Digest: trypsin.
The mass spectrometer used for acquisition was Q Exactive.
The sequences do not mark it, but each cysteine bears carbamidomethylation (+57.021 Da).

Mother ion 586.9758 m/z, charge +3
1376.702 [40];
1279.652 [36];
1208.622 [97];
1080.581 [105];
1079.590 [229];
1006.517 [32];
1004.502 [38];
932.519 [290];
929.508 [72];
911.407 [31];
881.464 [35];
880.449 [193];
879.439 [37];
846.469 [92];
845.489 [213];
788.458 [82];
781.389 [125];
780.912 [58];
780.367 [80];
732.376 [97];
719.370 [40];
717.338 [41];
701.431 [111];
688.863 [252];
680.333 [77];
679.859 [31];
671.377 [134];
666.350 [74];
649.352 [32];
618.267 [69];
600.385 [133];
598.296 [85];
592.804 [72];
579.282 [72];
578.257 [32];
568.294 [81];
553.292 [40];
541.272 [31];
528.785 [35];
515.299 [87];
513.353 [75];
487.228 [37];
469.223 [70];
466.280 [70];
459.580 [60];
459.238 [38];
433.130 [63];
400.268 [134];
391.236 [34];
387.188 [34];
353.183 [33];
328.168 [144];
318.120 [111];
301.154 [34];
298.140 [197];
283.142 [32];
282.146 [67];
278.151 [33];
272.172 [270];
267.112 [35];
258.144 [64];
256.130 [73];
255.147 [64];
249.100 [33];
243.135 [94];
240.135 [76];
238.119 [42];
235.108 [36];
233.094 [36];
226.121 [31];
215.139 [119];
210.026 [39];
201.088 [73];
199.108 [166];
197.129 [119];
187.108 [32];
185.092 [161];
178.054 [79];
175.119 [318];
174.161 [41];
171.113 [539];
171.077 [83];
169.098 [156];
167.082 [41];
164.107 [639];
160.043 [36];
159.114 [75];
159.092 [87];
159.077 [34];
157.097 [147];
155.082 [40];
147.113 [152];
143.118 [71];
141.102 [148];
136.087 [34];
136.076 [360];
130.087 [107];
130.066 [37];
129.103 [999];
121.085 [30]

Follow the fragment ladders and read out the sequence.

The precursor at m/z 586.9758, charge 3+, has a neutral mass of 1757.906 Da.

y-ion ladder, read starting at the C-terminus, from H2O plus a proton (19.018):
y1 175.119: +156.101 = R
y2 272.172: +97.053 = P
y3 400.268: +128.096 = K
y4 513.353: +113.085 = L/I
y5 600.385: +87.032 = S
y6 701.431: +101.046 = T
y7 788.458: +87.027 = S
y8 845.489: +57.031 = G
y9 932.519: +87.030 = S
y10 1079.590: +147.071 = F
y11 1208.622: +129.032 = E
y12 1279.652: +71.030 = A
y13 1376.702: +97.050 = P
What is left from the last y ion to MH+: 382.21 = a gap, left open

b-ion series, N-terminus onward, starting at 1.007 (a proton):
b2 199.108: +198.101 = possibly P + T (order not shown)
b(n) 680.333: +481.225 = a gap, left open

Joining the ladders at b 199.108 and y 1376.702: 184.11 = possibly A + L/I (order not shown)

That gives [198.101 Da][184.11 Da]PAEFSGSTSLKPR; these steps do not settle the rest. L stands for leucine or isoleucine, which have the same mass.

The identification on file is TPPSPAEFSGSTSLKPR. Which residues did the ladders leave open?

The gap of 198.101 is TP, calculated 198.100.
The gap of 184.11 is PS, calculated 184.085.
Total: 1757.895 Da calculated, 1757.906 Da from the precursor.

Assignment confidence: confident, 99%
Interpreted peaks:
m/z 171.113: a2
m/z 175.119: y1
m/z 199.108: b2
m/z 238.119: int. SPA-H2O
m/z 255.147: y2-NH3
m/z 256.130: int. SPA
m/z 272.172: y2
m/z 278.151: b3-H2O
m/z 282.146: int. PPS
m/z 298.140: int. PAE
m/z 353.183: int. PSPA
m/z 400.268: y3
m/z 513.353: y4
m/z 553.292: y16 3+
m/z 579.282: int. PPSPAE
m/z 600.385: y5
m/z 679.859: y13-H2O 2+
m/z 680.333: b7
m/z 688.863: y13 2+
m/z 701.431: y6
m/z 732.376: y14 2+
m/z 780.912: y15 2+
m/z 788.458: y7
m/z 845.489: y8
m/z 932.519: y9
m/z 1079.590: y10
m/z 1208.622: y11
m/z 1279.652: y12
m/z 1376.702: y13